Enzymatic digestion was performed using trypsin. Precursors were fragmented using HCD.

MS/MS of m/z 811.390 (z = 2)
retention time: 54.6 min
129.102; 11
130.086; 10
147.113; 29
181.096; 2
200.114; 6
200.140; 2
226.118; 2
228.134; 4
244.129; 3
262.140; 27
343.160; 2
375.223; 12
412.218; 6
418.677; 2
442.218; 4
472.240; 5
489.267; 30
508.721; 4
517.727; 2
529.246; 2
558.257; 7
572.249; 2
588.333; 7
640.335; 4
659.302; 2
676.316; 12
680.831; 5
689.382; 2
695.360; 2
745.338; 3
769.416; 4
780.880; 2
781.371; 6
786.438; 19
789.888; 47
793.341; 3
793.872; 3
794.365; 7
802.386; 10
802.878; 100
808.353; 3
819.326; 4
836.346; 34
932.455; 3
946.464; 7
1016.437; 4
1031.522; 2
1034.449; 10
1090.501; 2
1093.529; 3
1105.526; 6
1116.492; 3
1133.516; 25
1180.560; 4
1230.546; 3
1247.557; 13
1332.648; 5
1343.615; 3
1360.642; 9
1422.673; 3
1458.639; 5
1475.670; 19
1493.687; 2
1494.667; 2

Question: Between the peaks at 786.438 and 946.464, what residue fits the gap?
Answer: The difference is 160.026, which corresponds to cysteine (C) with carbamidomethylation, residue mass 160.031.

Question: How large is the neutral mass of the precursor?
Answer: M = (m/z − 1.00728) × 2 = 1620.765 Da.

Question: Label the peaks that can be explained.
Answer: 802.878 (precursor-NH3²⁺), 836.346 (b6), 489.267 (y4), 147.113 (y1), 262.140 (y2), 1133.516 (b9), 1475.670 (b12), 786.438 (y7), 1247.557 (b10), 676.316 (b5), 375.223 (y3), 129.102 (y1-H2O), 1034.449 (b8), 802.386 (precursor-H2O²⁺), 130.086 (y1-NH3), 1360.642 (b11), 558.257 (b9-H2O²⁺), 588.333 (y5), 946.464 (y8), 1105.526 (a9), 200.114 (b1), 412.218 (int(PTVN)), 472.240 (y4-NH3), 680.831 (b11²⁺), 1332.648 (a11), 1458.639 (b12-NH3), 508.721 (b8-H2O²⁺), 1016.437 (b8-H2O), 769.416 (y7-NH3), 442.218 (b3), 1180.560 (y10), 228.134 (int(NL)), 819.326 (b6-NH3), 244.129 (y2-H2O), 1116.492 (b9-NH3), 1343.615 (b11-NH3), 1093.529 (y9), 808.353 (a6), 1422.673 (y12), 517.727 (b8²⁺), 418.677 (b6²⁺), 689.382 (y6), 343.160 (int(NLD)), 529.246 (b4), 200.140 (int(NL-CO))

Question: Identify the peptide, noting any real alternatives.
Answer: {"[+43.0058]-RNQSFC[+57.0215]PTVNLDK": 0.99}